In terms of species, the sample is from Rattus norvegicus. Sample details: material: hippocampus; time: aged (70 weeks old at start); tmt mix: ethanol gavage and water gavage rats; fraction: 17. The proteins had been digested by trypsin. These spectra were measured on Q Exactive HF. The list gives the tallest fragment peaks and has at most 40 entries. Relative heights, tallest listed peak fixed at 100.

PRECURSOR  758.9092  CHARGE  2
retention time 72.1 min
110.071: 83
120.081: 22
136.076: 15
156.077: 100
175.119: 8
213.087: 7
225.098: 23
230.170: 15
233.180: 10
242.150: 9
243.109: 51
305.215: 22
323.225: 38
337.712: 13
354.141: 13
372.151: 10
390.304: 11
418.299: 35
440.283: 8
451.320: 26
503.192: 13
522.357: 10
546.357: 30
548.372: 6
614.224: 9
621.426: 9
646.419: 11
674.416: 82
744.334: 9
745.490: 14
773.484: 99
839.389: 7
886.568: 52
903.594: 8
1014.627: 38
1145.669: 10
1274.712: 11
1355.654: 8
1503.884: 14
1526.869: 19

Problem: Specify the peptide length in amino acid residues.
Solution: Peptide length = 10 residues.

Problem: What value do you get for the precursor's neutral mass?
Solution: 1515.804 Da, i.e. (m/z − 1.00728) × 2.

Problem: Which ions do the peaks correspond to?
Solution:
y1 +H: 156.08
y2 +S: 243.11
y3 +E: 372.15
y4 +M: 503.19
y6 +LQ: 744.33
b1 +(+304.21)-L: 418.30
b2 +Q: 546.36
b3 +Q: 674.42
b4 +V: 773.48
b5 +L: 886.57
b6 +Q: 1014.63
b7 +M: 1145.67
b8 +E: 1274.71
y2-H2O: 225.10
y3-H2O: 354.14
y5-NH3: 614.22
a1: 390.30
a3: 646.42
a4: 745.49
internal LQ: 242.15
immonium H: 110.07
whole tag: 305.22

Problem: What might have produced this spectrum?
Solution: (+304.21)-LQQVLQMESH
Chance of being right: 99%
Runners-up: none close

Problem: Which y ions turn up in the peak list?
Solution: y1, y2, y3, y4 and y6.

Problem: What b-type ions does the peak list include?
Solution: b1, b2, b3, b4, b5, b6, b7 and b8.

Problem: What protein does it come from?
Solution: Importin subunit beta-1 (Kpnb1, P52296), residues 557 to 566.

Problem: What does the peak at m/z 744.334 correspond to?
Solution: m/z: 744.334 | Ion: y6 | Description: the last 6 residues (LQMESH), charge 1+